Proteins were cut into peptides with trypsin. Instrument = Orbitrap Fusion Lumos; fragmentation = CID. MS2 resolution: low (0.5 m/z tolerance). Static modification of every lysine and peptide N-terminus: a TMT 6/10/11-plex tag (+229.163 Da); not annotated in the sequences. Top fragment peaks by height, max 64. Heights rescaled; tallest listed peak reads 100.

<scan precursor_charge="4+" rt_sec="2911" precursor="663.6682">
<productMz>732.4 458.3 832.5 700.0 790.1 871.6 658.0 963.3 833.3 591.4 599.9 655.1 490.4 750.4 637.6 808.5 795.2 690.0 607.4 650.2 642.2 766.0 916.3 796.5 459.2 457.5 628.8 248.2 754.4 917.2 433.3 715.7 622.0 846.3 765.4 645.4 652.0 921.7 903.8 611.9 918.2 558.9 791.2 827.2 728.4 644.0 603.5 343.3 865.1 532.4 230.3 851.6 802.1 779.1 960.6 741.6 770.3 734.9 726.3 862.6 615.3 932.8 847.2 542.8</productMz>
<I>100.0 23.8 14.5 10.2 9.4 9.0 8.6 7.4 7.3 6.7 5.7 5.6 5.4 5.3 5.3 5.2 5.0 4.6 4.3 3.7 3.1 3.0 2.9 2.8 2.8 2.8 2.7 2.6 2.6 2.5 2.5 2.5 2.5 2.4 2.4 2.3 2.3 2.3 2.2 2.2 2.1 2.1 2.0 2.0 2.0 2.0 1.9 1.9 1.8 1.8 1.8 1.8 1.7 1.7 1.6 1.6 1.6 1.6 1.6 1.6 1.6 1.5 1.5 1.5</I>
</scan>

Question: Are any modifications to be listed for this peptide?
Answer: No, none.

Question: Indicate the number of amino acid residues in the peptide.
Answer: Its length is 20 residues.

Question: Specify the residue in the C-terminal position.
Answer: Lysine [K].

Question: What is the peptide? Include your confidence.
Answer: {"IDLRPVLGEGVPILASFLRK": "99%"}

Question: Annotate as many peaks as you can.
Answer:
y18^3: 732.4
b2: 458.3
y16^2: 963.3
y13^2: 808.5
b13^2: 795.2
b11^2: 690.0
b2 M+1: 459.2
y11^2: 715.7
y3: 645.4

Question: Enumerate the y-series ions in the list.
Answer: y3, y11, y13, y16 and y18.

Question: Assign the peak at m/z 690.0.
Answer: Peak at m/z 690.0, assigned b11^2: the first 11 residues (IDLRPVLGEGV), charge 2+.